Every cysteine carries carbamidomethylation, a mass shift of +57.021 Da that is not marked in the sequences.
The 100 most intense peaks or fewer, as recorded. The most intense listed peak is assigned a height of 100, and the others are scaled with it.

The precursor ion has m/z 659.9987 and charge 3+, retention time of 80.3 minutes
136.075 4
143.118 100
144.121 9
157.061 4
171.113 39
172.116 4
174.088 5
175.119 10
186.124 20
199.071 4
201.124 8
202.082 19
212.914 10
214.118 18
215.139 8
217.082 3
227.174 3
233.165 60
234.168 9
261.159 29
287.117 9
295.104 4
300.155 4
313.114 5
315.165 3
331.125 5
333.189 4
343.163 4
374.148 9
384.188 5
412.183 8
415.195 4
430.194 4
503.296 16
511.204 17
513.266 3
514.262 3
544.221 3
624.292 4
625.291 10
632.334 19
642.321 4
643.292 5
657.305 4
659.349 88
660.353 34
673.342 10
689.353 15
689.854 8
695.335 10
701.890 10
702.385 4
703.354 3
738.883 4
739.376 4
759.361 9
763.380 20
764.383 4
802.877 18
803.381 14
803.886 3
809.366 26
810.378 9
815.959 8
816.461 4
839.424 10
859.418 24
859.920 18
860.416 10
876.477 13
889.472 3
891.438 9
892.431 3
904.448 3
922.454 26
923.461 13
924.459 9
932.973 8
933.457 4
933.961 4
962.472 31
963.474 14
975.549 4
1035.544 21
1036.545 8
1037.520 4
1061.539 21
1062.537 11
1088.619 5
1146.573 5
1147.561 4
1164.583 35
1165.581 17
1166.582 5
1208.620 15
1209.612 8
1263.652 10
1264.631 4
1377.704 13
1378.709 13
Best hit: LFLSN[+0.9840]GHFVAQMEGLGTR (confidence 0.99)
Precursor mass error: -1.8 ppm; Cleavages seen: 13 of 17; From protein: Laminin subunit alpha-5 (LAMA5, O15230); Protein positions: 3394-3411; Species: Homo sapiens; Neutral mass: 1976.974 Da
Fragment assignments: y1 (175.119), a2 (233.165), a2+i (234.168), b2 (261.159), int. EGL (300.155), y3 (333.189), y5 (503.296), y6 (632.334), y12²⁺ (673.342), y14²⁺ (759.361), y7 (763.380), y7+i (764.383), y15²⁺ (802.877), y15²⁺+i (803.381), y15²⁺+2i (803.886), y16²⁺ (859.418), y16²⁺+i (859.920), y16²⁺+2i (860.416), y8 (891.438), y9 (962.472), y9+i (963.474), y10 (1061.539), y10+i (1062.537), y11 (1208.620)

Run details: The sample originates from Homo sapiens. Conditions of this sample: material: lung tissue; clinical group: adjacent non-malignant lung tissue; method: nanoLC-MS/MS, Q Exactive Plus, data-dependent, label-free. MS2 fragmentation method: HCD.